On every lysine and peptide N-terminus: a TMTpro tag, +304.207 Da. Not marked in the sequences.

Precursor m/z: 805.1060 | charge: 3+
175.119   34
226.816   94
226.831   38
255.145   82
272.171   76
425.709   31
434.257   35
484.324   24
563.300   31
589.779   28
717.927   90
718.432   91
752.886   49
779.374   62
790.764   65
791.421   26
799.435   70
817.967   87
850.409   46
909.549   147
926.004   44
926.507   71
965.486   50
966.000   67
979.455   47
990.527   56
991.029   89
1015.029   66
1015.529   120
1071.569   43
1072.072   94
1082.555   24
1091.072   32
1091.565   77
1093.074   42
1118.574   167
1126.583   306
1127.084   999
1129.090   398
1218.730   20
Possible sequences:
#1 EESEAEQAVARPQVTVIPR, secure
Mods: only the fixed ones
Elemental formula: C97[13C]7H174N28[15N]2O35
Calculated monoisotopic mass: 2412.2933 Da
Precursor mass error: +1.2 ppm
Matched intensity: 40%
Bond coverage: 10 of 18
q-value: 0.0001
Observed mass: 2412.296 Da
Assigned peaks: {"175.119": "y1", "272.171": "y2", "484.324": "y4", "909.549": "y8", "717.927": "y13++", "817.967": "y15++", "926.004": "y17++", "990.527": "y18++", "434.257": "b1", "563.300": "b2", "779.374": "b4", "850.409": "b5", "979.455": "b6", "752.886": "b11++", "965.486": "b15++", "1015.029": "b16++", "1071.569": "b17++", "255.145": "y2-NH3", "1218.730": "y11-NH3", "799.435": "p-NH3+++", "718.432": "y13++ isotope", "926.507": "y17++ isotope", "991.029": "y18++ isotope", "1015.529": "b16++ isotope", "1072.072": "b17++ isotope"}

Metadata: The digest was prepared with trypsin. Which instrument? Orbitrap Fusion Lumos.